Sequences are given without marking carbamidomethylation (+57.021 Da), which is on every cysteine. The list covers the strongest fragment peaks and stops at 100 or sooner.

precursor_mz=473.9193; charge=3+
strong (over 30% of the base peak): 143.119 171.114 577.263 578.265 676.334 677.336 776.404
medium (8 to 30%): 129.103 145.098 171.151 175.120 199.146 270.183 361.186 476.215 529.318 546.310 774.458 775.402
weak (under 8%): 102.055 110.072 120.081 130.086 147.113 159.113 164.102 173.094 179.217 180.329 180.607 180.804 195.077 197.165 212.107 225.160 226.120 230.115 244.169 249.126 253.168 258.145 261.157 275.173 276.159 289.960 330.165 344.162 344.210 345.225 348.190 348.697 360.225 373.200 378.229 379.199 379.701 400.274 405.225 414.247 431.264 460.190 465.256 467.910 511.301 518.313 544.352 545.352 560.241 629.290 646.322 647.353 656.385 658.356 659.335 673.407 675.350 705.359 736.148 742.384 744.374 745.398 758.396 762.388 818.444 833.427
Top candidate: IRFQ(+0.98)ESEERPK
Estimated confidence: fairly confident, 85%
Not ruled out: something unlisted (doubtful, 15%)
Mass error: +14.5 ppm | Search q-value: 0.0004 | Protein match: Heat shock 70 kDa protein 4 (HSPA4, P34932) | Observed mass: 1418.736 Da | Stretches of unproven order: I1-Q4
Marked peaks: 102.06: imm. E | 120.08: imm. F | 129.10: y1-H2O | 130.09: y1-NH3 | 147.11: y1 | 244.17: y2 | 253.17: b2-NH3 | 373.20: y6(2+) | 400.27: y3 | 467.91: precursor-H2O(3+) | 511.30: y4-H2O | 518.31: a4 | 529.32: y4 | 546.31: b4 | 658.36: y5 | 675.35: b5 | 744.37: b6-H2O | 745.40: y6 | 762.39: b6

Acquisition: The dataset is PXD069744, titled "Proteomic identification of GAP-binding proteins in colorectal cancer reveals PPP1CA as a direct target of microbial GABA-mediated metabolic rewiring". The sample under study is from Homo sapiens. Protein cleavage by trypsin. The spectra come from Orbitrap Fusion Lumos, and fragmentation was by HCD.